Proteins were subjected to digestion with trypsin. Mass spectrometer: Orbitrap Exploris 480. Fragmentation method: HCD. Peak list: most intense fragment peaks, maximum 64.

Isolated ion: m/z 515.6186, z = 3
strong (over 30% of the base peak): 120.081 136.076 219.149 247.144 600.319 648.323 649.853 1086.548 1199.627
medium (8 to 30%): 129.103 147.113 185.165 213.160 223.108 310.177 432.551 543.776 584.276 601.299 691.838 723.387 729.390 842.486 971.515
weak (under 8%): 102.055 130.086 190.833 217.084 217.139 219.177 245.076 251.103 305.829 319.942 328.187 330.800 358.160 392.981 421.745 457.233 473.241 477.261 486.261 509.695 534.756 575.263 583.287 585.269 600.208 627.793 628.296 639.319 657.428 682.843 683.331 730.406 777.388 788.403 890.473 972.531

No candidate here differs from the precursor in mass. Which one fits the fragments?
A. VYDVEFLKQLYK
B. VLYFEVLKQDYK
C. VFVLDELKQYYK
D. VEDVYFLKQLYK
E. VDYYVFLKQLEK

Option C. Series b and y, matched ions: 3 for A, 4 for B, 16 for C, 3 for D and 2 for E.

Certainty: firm, 99%
Explained peaks:
  102.06 imm E
  120.08 imm F
  129.10 y1-H2O+
  130.09 y1-NH3+
  136.08 imm Y
  147.11 y1+
  185.17 VL-CO internal
  213.16 VL internal
  217.08 DE-CO internal
  219.15 a2+
  245.08 DE internal
  247.14 b2+
  310.18 y2+
  328.19 VLD internal
  358.16 LDE internal
  421.75 y6++
  457.23 VLDE internal
  473.24 y3+
  477.26 y7-H2O++
  486.26 y7++
  543.78 y8++
  583.29 y4-H2O+
  584.28 y4-NH3+
  600.32 y9++
  601.30 y4+
  649.85 y10++
  723.39 y11++
  729.39 y5+
  842.49 y6+
  971.52 y7+
  1086.55 y8+
  1199.63 y9+